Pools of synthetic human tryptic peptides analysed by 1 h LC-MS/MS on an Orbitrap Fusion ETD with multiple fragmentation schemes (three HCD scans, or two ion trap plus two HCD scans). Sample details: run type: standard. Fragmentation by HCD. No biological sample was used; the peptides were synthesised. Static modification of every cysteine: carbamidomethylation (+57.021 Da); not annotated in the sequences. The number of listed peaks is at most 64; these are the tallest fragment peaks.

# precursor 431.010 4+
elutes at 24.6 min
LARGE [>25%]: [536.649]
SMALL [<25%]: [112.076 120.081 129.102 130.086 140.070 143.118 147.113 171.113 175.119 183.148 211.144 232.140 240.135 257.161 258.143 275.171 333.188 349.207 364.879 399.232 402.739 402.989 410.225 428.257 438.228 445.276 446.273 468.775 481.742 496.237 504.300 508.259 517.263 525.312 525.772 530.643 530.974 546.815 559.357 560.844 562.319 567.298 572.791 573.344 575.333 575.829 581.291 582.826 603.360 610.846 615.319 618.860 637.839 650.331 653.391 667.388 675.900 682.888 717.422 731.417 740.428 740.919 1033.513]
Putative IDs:
  LPLSSRRPAAVGAGLQK	very strong, 99%
Modified residues: none | Chemical formula: C75H133N25O21 | Calculated mass: 1720.0108 Da | Share of listed intensity explained: 54% | Neutral mass: 1720.011 Da
Annotated peaks:
129.102,y1-H2O+
130.086,y1-NH3+
143.118,int AV-CO
147.113,y1+
171.113,int AV
183.148,a2+
211.144,b2+
240.135,int PAA
257.161,y2-H2O+
258.143,y2-NH3+
275.171,y2+
399.232,y9-NH3++
402.739,y16++++
402.989,y16++++ isotope
445.276,y4+
504.300,y15+++
525.312,b10++
536.649,y16+++
603.360,b12++
667.388,b14++